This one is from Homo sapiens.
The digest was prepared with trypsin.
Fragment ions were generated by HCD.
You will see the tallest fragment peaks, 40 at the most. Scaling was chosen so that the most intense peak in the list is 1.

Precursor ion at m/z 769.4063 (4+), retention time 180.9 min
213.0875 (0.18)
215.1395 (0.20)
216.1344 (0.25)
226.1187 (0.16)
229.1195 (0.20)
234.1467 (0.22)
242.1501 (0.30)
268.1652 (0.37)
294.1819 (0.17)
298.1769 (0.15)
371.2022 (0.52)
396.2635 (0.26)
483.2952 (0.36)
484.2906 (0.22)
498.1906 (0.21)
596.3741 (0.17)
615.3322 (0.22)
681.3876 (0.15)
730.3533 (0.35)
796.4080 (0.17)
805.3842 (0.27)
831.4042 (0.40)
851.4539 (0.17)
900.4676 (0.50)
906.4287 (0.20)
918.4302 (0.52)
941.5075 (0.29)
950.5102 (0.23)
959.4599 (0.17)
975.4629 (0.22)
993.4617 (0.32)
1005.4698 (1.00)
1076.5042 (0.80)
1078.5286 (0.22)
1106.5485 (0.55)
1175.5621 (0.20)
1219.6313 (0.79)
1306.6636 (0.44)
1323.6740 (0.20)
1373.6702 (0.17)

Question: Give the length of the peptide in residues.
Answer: The peptide has 29 residues.

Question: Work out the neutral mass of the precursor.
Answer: M = (m/z − 1.00728) × 4 = 3073.596 Da.

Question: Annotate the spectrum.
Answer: 1005.4698 = y9, 1076.5042 = y10, 1219.6313 = b11, 1106.5485 = b10, 918.4302 = y8, 371.2022 = y3, 1306.6636 = b12, 831.4042 = y7, 268.1652 = int(PAV), 730.3533 = y6, 993.4617 = b9, 941.5075 = b18-H2O++, 805.3842 = b7, 216.1344 = y2-H2O, 950.5102 = b18++, 615.3322 = y5, 975.4629 = b9-H2O, 484.2906 = y4, 234.1467 = y2, 498.1906 = b4, 906.4287 = b8, 215.1395 = int(LT), 1175.5621 = y11, 1373.6702 = y13, 851.4539 = b16++, 298.1769 = int(VPT)

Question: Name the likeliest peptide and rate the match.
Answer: (pyro)-QDDRPPLTSLLSKPAVPTVASSTDMLHSK, probability 99%

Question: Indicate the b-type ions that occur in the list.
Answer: b4, b7, b8, b9, b10, b11, b12, b16 and b18.